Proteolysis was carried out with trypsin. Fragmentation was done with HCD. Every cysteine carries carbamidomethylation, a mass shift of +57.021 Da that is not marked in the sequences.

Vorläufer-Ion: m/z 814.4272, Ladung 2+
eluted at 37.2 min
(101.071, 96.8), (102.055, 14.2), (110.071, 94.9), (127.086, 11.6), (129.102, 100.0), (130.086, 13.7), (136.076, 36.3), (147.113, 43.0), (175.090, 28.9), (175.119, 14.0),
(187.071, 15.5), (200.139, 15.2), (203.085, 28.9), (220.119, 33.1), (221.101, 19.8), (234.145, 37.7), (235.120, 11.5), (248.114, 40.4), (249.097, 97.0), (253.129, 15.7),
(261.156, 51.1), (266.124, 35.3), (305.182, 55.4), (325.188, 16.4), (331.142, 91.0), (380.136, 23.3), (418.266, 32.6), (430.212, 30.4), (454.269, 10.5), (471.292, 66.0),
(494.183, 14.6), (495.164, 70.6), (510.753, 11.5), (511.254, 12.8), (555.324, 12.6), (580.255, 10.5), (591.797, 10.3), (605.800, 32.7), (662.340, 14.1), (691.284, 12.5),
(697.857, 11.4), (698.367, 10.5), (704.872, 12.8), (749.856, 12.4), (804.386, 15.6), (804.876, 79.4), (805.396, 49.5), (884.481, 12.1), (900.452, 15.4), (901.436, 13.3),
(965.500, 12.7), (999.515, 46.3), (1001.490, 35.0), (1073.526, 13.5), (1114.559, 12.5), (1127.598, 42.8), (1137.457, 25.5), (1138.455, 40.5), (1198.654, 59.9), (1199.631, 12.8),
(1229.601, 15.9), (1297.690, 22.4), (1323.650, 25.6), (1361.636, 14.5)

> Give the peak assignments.
  147.113 y1 +K
  234.145 y2 +S
  305.182 y3 +A
  418.266 y4 +L
  555.324 y5 +H
  884.481 y8 +SLE
  999.515 y9 +D
  1127.598 y10 +K
  1198.654 y11 +A
  203.085 b2 +AM
  331.142 b3 +Q
  430.212 b4 +V
  1073.526 b10
  605.800 b11++ +H
  662.340 b12++ +L
  697.857 b13++ +A
  129.102 y1-H2O
  130.086 y1-NH3
  704.872 y13-NH3++
  175.090 a2
  101.071 immonium Q
  102.055 immonium E
  110.071 immonium H

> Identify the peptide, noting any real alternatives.
AMQVAKDSLEHLASK (confidence 99%)

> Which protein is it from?
Outer dynein arm-docking complex subunit 3 (ODAD3, A5D8V7), residues 458 to 472.

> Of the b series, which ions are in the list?
b2, b3, b4, b10, b11, b12 and b13.

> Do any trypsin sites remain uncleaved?
The enzyme failed to cut after K6, giving a count of 1.